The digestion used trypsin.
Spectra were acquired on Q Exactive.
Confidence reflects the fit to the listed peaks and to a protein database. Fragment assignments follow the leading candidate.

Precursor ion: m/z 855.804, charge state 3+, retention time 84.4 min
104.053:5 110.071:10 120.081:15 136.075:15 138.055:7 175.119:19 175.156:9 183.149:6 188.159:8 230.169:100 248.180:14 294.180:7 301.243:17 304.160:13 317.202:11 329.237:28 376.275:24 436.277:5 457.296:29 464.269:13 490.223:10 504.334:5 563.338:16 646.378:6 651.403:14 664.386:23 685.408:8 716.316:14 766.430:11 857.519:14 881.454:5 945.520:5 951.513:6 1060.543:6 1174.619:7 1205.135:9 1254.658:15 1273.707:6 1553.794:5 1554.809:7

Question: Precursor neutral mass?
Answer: 2564.390 Da; that is (m/z − 1.00728) times 3.

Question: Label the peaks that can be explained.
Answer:
y1+: 175.119
y2+: 304.160
y4+: 490.223
y6+: 716.316
y8+: 1174.619
y9+: 1273.707
y15++: 951.513
b1+: 317.202
b2+: 464.269
b3+: 563.338
b4+: 664.386
b4-H2O+: 646.378
a2+: 436.277
TK[TMT6plex]PE internal: 685.408
imm M: 104.053
imm F: 120.081
cleaved tag: 230.169

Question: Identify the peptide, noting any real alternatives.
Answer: [TMT6plex]-SFVTPLTSMVVTK[TMT6plex]PEGEER
Conf.: 0.99
Lower-ranked matches: none

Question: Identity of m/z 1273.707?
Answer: You are looking at y9+ at m/z 1273.707, which corresponds to the last 9 residues (VTKPEGEER), charge 1+.

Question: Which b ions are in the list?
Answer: b1, b2, b3 and b4.

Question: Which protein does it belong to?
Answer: Inter-alpha-trypsin inhibitor heavy chain 4 (ITIH4, A0ABI7XZM6), residues 637 to 655.

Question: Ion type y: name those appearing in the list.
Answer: y1, y2, y4, y6, y8, y9 and y15.